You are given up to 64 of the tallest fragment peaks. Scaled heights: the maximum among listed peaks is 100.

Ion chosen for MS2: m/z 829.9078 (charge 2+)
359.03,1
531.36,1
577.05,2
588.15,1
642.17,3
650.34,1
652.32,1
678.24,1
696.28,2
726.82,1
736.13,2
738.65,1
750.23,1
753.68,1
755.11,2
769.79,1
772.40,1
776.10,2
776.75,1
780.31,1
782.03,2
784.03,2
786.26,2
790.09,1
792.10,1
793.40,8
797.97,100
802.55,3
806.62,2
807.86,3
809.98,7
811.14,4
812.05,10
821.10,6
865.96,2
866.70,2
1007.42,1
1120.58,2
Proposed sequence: no peptide assigned

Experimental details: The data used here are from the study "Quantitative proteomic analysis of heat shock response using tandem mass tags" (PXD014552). Taxon: Saccharomyces cerevisiae. Reduction (TCEP), alkylation (iodoacetamide), chloroform-methanol cleanup, trypsin digestion, Sep-Pak desalting, TMT 2-plex labelling, basic-pH C18 fractionation into super-fractions, nano-LC C18 on Orbitrap Fusion/Lumos with CID MS2 ion trap and SPS-HCD MS3 (multinotch). The sample: run type: fraction series; method: TMT 2-plex, multinotch SPS-MS3, Orbitrap Fusion; fraction: fraction 19. Fragment masses are of low resolution, good to about 0.5 m/z.